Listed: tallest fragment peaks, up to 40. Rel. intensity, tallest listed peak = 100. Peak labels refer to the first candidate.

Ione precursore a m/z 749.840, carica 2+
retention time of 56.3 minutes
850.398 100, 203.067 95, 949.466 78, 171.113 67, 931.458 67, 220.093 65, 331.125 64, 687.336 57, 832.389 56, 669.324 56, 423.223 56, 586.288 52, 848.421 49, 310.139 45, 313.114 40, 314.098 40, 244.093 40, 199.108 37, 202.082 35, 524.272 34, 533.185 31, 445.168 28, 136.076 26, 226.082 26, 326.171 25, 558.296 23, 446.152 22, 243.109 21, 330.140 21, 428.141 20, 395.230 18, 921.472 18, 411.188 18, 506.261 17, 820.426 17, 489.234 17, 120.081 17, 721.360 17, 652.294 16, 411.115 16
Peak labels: 220.093: y2, 199.108: b2, 411.188: b4, 524.272: b5, 687.336: b6, 850.398: b7, 949.466: b8, 202.082: y2-H2O, 203.067: y2-NH3, 330.140: y3-H2O, 331.125: y3-NH3, 445.168: y4-H2O, 446.152: y4-NH3, 533.185: y5-NH3, 506.261: b5-H2O, 669.324: b6-H2O, 832.389: b7-H2O, 931.458: b8-H2O, 171.113: a2, 921.472: a8, 243.109: int(QN), 244.093: int(DQ), 310.139: int(PPD), 326.171: int(PDL), 423.223: int(PPDL), 489.234: int(PDLY), 586.288: int(PPDLY), 652.294: int(PDLYY), 136.076: imm(Y)
Best match: TPPDLYYVSDQNS [almost certain, 99%]
Mods: none | Matched intensity: 82% | Bond coverage: 7 of 12 | Termini: one end was not made by the enzyme | Residues whose order the peaks leave open: T1-P2, P3-D4, S9-Q11, N12-S13

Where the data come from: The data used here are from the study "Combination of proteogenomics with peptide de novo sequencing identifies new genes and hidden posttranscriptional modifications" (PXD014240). Biological source: Sordaria macrospora. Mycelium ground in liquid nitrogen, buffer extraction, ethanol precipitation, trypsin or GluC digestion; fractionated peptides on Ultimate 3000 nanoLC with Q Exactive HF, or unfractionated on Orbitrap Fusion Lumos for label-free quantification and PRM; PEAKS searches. Conditions of this sample: strain: R19027 (wild type); genotype: wild type; genome: PRJNA391581; material: mycelium; time: 7 days; medium: BMM liquid medium; method: trypsin digestion, pH 8. Enzymatic digestion was performed using trypsin.